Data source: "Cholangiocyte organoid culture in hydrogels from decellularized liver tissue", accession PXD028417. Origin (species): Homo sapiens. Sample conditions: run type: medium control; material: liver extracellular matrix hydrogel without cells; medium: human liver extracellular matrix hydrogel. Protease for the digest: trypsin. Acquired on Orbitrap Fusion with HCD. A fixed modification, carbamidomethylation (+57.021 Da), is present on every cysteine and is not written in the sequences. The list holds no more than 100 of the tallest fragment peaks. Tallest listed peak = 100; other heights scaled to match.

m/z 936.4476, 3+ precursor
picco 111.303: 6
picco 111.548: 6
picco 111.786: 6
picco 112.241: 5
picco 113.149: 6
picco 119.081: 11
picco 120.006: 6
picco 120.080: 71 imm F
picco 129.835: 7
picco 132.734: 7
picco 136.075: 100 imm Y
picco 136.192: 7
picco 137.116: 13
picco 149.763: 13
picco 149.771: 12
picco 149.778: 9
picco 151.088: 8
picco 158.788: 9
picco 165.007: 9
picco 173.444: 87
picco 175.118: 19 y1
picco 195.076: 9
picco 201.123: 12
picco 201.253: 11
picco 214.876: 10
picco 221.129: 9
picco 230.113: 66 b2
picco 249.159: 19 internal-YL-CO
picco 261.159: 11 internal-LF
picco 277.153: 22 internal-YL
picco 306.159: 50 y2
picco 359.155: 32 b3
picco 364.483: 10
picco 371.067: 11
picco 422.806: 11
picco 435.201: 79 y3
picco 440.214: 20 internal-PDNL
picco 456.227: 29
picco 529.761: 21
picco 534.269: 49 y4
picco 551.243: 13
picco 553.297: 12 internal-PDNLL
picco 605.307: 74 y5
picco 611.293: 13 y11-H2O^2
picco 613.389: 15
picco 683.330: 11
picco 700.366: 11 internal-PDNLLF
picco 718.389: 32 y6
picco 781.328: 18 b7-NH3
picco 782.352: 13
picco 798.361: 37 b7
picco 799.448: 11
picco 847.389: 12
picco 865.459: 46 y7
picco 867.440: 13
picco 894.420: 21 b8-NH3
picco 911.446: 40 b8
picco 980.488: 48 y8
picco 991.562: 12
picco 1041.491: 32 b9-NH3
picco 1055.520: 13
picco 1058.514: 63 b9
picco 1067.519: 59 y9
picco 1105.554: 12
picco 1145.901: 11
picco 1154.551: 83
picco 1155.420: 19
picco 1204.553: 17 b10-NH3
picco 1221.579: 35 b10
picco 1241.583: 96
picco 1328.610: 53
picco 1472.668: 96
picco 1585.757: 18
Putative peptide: TQEPDNLLFYLGSSTASDFLAVEMR via the M+3 peak (90%)
Modified residues: none
Calculated mass: 2803.3375 Da
Explained intensity: 56%
Cleavages seen: 15 of 24
Protein: Laminin subunit alpha-1 (LAMA1, P25391)
Precursor neutral mass: 2806.321 Da (M+3 peak)